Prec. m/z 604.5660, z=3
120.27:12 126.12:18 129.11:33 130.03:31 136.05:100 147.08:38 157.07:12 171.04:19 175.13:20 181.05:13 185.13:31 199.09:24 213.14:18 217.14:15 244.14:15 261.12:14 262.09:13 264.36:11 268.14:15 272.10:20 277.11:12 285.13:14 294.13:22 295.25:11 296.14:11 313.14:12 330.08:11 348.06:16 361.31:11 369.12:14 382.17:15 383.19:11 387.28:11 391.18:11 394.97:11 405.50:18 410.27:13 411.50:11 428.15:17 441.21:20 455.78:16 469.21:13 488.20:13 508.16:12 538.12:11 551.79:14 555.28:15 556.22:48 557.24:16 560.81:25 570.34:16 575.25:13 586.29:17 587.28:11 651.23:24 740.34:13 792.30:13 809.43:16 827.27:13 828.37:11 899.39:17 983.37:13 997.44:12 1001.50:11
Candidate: ESDPFHS(ph)SSSDDFFK
ID confidence: 0.25
Also possible: ESDPFHSSSS(ph)DDFFK (0.25); ESDPFHSSS(ph)SDDFFK (0.20); ESDPFHSS(ph)SSDDFFK (0.15)
Protein match: Epidermal growth factor receptor substrate 15-like 1 (Eps15l1, Q60902)
Marked peaks (top candidate): 556.22 y_4, 147.08 y_1, 129.11 y_1-H2O, 199.09 b_2-H2O, 294.13 y_2, 441.21 y_3, 557.24 y_4 M+1, 217.14 b_2, 277.11 y_2-NH3

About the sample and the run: The biological source of the sample is Mus musculus. Spectrometer: Orbitrap Fusion Lumos. Fragments were measured at unit resolution, so match them within 0.5 m/z.